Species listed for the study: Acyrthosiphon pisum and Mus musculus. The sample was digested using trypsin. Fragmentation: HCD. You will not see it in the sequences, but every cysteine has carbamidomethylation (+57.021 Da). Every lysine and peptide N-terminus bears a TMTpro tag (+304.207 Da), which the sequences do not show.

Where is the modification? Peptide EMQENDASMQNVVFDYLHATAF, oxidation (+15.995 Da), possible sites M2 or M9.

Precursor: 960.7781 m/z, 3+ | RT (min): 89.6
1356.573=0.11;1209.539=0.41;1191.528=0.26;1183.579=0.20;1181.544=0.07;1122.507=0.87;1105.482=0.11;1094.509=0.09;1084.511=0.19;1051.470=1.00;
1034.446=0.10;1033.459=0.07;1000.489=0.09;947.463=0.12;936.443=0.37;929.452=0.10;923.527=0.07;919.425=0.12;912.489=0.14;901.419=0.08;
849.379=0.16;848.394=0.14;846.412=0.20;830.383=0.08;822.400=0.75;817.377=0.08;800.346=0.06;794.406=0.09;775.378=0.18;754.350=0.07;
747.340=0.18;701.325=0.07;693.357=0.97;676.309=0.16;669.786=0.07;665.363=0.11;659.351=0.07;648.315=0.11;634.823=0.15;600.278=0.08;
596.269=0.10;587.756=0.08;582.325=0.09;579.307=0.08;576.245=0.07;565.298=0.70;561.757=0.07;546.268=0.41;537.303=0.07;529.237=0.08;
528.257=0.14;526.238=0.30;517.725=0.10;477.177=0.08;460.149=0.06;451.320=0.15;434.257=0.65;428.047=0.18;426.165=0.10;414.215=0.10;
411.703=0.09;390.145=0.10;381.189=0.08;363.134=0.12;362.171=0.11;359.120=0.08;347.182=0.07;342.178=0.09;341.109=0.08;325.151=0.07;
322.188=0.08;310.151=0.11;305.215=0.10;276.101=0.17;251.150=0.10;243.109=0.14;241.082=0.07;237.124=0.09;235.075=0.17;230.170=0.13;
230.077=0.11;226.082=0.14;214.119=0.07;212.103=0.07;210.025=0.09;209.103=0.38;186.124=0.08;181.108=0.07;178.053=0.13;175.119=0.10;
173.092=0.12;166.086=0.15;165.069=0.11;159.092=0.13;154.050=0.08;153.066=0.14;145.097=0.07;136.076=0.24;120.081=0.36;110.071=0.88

A modification at M9 accounts for b3 at 693.357, b6 at 1051.470 and b7 at 1122.507, whereas one at M2 does not. M9 is the site: EMQENDASM(ox)QNVVFDYLHATAF.

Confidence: 0.99
Peak identities:
- 110.07: imm(H)
- 120.08: imm(F)
- 136.08: imm(Y)
- 145.10: int AT-CO
- 166.09: y1
- 173.09: int AT
- 181.11: int HA-CO
- 186.12: int NV-CO
- 209.10: int HA
- 214.12: int NV
- 230.08: int ND
- 235.08: int SM(ox)
- 237.12: y2
- 243.11: int QN
- 251.15: int LH
- 276.10: int M(ox)Q
- 305.22: tag ion
- 310.15: int HAT
- 322.19: int LHA
- 341.11: int END-H2O
- 342.18: int QNV
- 359.12: int END
- 362.17: int VFD
- 363.13: int SM(ox)Q
- 381.19: int HATA
- 390.15: int M(ox)QN
- 414.22: int YLH
- 426.17: int FDY
- 434.26: b1
- 477.18: int SM(ox)QN
- 528.26: y5-H2O
- 529.24: int DYLH
- 537.30: a2
- 546.27: y5
- 565.30: b2
- 659.35: y6
- 665.36: a3
- 693.36: b3
- 794.41: a4
- 822.40: b4
- 936.44: b5
- 1033.46: b6-H2O
- 1034.45: b6-NH3
- 1051.47: b6
- 1084.51: y9
- 1094.51: a7
- 1105.48: b7-NH3
- 1122.51: b7
- 1181.54: a8
- 1183.58: y10
- 1191.53: b8-H2O
- 1209.54: b8
- 1356.57: b9